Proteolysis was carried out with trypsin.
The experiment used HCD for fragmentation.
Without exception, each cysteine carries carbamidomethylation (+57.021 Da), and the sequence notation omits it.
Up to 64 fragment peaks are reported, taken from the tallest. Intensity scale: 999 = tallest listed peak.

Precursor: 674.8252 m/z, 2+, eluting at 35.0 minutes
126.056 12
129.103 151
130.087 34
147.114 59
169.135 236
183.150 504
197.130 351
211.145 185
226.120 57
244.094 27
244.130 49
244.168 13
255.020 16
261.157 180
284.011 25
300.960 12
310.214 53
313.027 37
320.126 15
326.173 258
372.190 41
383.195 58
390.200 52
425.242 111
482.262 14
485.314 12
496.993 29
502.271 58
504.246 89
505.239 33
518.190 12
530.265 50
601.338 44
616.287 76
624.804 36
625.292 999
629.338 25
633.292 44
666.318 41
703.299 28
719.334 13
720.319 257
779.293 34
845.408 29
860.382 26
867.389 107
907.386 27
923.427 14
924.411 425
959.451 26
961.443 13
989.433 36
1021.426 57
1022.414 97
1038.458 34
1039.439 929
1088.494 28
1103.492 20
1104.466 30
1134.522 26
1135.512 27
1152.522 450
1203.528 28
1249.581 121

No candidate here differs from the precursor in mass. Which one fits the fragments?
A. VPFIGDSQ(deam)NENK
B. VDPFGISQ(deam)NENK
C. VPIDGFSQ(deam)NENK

Choice C, VPIDGFSQ(deam)NENK. b and y ions matched in the spectrum: 14 for A, 13 for B and 20 for C.

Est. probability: 95%
Explained peaks: 129.103: y1-H2O, 130.087: y1-NH3, 147.114: y1, 169.135: a2, 183.150: PI-CO internal, 197.130: b2, 211.145: PI internal, 244.094: Q(deam)N internal, 244.130: y2-NH3, 261.157: y2, 310.214: b3, 320.126: DGF internal, 326.173: PID internal, 372.190: y3-H2O, 383.195: PIDG internal, 390.200: y3, 425.242: b4, 482.262: b5, 504.246: y4, 530.265: PIDGF internal, 601.338: a6, 616.287: y11-H2O(2+), 625.292: y11(2+), 629.338: b6, 633.292: y5, 666.318: p-NH3(2+), 703.299: y6-NH3, 720.319: y6, 845.408: b8, 867.389: y7, 907.386: y8-NH3, 924.411: y8, 959.451: b9, 1021.426: y9-H2O, 1022.414: y9-NH3, 1039.439: y9, 1088.494: b10, 1134.522: y10-H2O, 1152.522: y10, 1249.581: y11